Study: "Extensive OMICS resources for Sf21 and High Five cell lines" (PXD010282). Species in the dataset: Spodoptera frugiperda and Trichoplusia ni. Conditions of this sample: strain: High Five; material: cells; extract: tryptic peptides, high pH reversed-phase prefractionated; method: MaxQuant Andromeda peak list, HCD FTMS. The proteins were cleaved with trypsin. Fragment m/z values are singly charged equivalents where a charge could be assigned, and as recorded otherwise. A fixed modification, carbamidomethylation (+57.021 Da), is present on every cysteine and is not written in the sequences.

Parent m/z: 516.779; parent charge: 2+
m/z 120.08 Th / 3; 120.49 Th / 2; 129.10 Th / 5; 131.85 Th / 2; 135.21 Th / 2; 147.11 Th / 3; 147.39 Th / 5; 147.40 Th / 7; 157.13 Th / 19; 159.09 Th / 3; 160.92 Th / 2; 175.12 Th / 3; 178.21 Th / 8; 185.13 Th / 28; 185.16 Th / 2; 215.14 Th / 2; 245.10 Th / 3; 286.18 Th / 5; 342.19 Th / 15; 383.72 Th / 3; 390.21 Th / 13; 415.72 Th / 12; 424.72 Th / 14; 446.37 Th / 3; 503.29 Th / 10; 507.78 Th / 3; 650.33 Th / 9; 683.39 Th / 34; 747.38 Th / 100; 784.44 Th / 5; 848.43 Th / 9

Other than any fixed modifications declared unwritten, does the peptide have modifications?
Yes, report oxidation on M5.

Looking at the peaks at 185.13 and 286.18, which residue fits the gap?
gap=101.05; residue=threonine (T); residue mass=101.05

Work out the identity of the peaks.
747.38 [y7], 683.39 [y7-CH4SO], 185.13 [b2], 157.13 [a2], 424.72 [y8²⁺], 390.21 [y4], 415.72 [y8-H2O²⁺], 503.29 [y5], 650.33 [y6], 848.43 [y8], 286.18 [b3], 507.78 [prec-H2O²⁺], 245.10 [PM[Oxidation] internal], 175.12 [y1], 215.14 [LT internal]

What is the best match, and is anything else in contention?
1. ALTPM[Oxidation]LGASR | very strong, 99%